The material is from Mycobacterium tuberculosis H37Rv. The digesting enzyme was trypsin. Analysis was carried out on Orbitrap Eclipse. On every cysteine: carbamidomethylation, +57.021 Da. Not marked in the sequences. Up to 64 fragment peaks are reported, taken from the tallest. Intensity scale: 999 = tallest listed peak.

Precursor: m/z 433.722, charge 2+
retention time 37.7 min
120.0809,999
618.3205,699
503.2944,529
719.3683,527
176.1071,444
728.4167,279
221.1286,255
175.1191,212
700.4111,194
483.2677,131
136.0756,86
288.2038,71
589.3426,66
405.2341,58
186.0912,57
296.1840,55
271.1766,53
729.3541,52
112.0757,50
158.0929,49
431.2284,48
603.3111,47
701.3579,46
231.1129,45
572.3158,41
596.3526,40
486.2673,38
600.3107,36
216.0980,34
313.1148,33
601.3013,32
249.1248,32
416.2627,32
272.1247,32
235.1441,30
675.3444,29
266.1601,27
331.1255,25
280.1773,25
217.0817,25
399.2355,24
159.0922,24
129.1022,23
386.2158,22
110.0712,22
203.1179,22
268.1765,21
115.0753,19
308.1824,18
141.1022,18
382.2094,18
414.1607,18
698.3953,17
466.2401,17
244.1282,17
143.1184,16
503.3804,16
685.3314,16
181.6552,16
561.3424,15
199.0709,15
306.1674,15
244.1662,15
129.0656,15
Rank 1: FTDSQLR (secure)
PTMs: none
Calculated mass: 865.4294 Da
Bond coverage: 6 of 6
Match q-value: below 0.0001
From protein: Conserved protein (Rv1593c, O06597)
Protein's organism: Mycobacterium tuberculosis
Neutral mass: 865.429 Da
Peak labels: F immonium 120.0809; y(5) 618.3205; y(4) 503.2944; y(6) 719.3683; a(2) 221.1286; y(1) 175.1191; y(2) 288.2038; y(2)-NH3 271.1766; y(1)-NH3 158.0929; y(6)-H2O 701.3579; b(2)-H2O 231.1129; y(4)-NH3 486.2673; y(5)-H2O 600.3107; int. SQ 216.0980; int. DSQ-H2O 313.1148; b(2) 249.1248; y(3) 416.2627; int. DSQ 331.1255; int. TD 217.0817; y(3)-NH3 399.2355; int. TD-H2O 199.0709
Likely interfering peptide: DGVIPPNR/2 at m/z 434.24, with b(3) 272.1247; y(3) 386.2158; y(4) 483.2677; y(5) 596.3526